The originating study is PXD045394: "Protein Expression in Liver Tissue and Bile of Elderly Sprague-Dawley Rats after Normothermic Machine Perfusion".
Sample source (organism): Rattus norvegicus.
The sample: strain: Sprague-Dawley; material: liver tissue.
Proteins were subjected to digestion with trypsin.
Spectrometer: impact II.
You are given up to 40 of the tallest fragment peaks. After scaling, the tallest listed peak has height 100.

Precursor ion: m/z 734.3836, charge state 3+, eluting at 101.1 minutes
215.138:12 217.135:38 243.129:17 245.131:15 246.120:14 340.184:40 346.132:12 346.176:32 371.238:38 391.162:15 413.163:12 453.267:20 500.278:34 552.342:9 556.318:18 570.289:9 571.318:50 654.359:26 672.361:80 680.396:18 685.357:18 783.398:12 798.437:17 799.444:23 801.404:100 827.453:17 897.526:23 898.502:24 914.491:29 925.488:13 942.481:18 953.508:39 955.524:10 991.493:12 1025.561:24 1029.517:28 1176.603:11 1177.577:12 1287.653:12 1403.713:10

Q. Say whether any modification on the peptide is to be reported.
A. No, there is none to report.

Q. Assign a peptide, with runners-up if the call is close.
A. MLTPLELVQFDIETAEPVR
Probability: 0.99

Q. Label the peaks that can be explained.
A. 215.138 [internal-LT], 217.135 [a2+], 245.131 [b2+], 340.184 [internal-PLE], 346.176 [b3+], 371.238 [y3+], 391.162 [internal-QFD], 453.267 [internal-PLEL], 500.278 [y4+], 556.318 [b5+], 571.318 [y5+], 654.359 [y6-H2O+], 672.361 [y6+], 680.396 [internal-PLELVQ], 685.357 [b6+], 783.398 [y7-H2O+], 798.437 [b7+], 801.404 [y7+], 897.526 [b8+], 914.491 [y8+], 1025.561 [b9+], 1029.517 [y9+], 1176.603 [y10+], 1287.653 [b11+], 1403.713 [y12+]

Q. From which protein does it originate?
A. Long-chain fatty acid transport protein 5 (Slc27a5, Q9ES38), residues 460 to 478.